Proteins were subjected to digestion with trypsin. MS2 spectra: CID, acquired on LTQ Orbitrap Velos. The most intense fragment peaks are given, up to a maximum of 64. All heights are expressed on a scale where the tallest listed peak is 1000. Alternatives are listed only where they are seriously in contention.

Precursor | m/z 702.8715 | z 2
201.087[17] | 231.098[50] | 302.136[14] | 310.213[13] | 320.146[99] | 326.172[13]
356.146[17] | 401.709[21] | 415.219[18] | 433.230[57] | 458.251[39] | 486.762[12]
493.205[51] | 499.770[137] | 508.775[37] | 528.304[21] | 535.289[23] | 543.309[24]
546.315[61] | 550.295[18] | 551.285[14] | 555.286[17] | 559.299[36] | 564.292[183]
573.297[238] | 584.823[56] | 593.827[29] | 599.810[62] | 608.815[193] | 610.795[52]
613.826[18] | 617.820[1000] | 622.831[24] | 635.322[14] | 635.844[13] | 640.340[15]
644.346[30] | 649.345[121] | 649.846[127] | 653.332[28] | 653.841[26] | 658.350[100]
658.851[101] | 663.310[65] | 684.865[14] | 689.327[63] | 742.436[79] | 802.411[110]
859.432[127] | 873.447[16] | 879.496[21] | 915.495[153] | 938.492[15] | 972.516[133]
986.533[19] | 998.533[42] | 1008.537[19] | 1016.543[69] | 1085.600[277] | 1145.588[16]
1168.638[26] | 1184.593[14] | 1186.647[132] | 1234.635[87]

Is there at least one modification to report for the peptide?
Modifications to report: none.

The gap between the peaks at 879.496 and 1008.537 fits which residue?
The gap amounts to 129.041; the matching residue is glutamate (E) at residue mass 129.043.

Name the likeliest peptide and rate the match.
#1 VAPEEHPVLLTEA (99%)

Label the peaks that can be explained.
[(320.15, "y3"), (433.23, "y4"), (546.32, "y5"), (742.44, "y7"), (879.50, "y8"), (1008.54, "y9"), (1234.64, "y11"), (617.82, "y11 2+"), (663.31, "b6"), (859.43, "b8"), (972.52, "b9"), (486.76, "b9 2+"), (1085.60, "b10"), (543.31, "b10 2+"), (1186.65, "b11"), (593.83, "b11 2+"), (658.35, "b12 2+"), (201.09, "y2-H2O"), (302.14, "y3-H2O"), (415.22, "y4-H2O"), (528.30, "y5-H2O"), (608.82, "y11-H2O 2+"), (1168.64, "b11-H2O"), (584.82, "b11-H2O 2+"), (649.35, "b12-H2O 2+"), (231.10, "internal TE"), (310.21, "internal PVL"), (356.15, "internal PEE"), (493.21, "internal PEEH"), (689.33, "internal PEEHPV"), (649.85, "b12-H2O 2+ isotope"), (658.85, "b12 2+ isotope")]

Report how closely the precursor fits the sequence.
Calculated m/z: 702.8721; error: -0.9 ppm.